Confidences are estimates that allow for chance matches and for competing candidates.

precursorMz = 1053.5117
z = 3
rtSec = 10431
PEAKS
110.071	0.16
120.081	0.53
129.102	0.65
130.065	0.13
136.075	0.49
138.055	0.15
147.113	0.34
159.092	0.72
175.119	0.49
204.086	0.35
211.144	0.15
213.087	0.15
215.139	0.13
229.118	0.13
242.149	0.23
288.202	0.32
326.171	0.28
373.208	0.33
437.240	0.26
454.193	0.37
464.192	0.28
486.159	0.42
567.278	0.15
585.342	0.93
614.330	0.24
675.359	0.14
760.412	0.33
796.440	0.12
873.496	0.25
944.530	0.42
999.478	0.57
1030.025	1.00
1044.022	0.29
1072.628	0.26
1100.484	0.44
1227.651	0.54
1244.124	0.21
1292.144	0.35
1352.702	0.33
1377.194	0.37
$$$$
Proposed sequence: IPDWC(+57.02)SLNNPPLEMMFDVGKTQPPLMK [low, 60%]
Observed mass: 3157.513 Da
Assignments: 147.113 is y1, 585.342 is y5, 1030.025 is y18++, 1244.124 is y22++, 211.144 is b2, 326.171 is b3, 1100.484 is b9, 129.102 is y1-H2O, 796.440 is y7-H2O, 437.240 is internal-PPLE, 120.081 is Imm-F, 159.092 is Imm-W

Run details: Species sampled: Homo sapiens. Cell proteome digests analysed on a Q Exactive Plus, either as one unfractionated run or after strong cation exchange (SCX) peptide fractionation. Experimental condition: method: strong cation exchange fractionation; extract: strong cation exchange peptide fraction; fraction: SCX fraction X. Protease used: trypsin. The peptide ions were fragmented by HCD.